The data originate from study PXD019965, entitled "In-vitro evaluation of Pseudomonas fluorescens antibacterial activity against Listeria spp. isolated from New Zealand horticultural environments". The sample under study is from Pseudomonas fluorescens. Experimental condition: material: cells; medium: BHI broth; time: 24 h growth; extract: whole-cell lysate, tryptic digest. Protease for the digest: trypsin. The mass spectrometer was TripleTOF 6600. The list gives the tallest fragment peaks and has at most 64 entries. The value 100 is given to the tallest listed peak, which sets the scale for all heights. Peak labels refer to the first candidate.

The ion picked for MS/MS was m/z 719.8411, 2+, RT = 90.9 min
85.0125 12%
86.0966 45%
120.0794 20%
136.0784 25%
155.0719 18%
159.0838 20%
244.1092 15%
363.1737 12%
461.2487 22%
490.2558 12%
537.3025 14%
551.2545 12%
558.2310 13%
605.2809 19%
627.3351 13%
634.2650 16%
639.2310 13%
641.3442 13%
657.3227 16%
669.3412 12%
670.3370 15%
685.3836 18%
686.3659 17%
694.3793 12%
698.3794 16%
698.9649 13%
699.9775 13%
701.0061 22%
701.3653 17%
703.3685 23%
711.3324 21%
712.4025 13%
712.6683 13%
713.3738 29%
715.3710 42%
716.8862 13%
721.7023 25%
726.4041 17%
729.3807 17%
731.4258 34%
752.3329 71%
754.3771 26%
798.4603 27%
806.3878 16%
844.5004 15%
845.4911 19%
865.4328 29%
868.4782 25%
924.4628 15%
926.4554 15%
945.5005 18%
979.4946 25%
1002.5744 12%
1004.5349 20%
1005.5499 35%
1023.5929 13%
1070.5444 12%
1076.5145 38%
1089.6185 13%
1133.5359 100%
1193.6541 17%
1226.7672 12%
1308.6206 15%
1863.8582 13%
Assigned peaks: 752.3329 -> y5 | 865.4328 -> y6 +L | 1076.5145 -> y8 +PN | 1133.5359 -> y9 +G | 669.3412 -> b7-H2O | 711.3324 -> parent-NH3++ | 86.0966 -> immonium L/I | 120.0794 -> immonium F
Shortlist:
1. TGFGPNLFDEWR [90%]
PTMs: none; Precursor error: -0.0 ppm; Intensity explained: 25%; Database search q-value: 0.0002; Neutral mass: 1437.668 Da; Order not shown by the fragments: T1-F3, P5-N6, F8-R12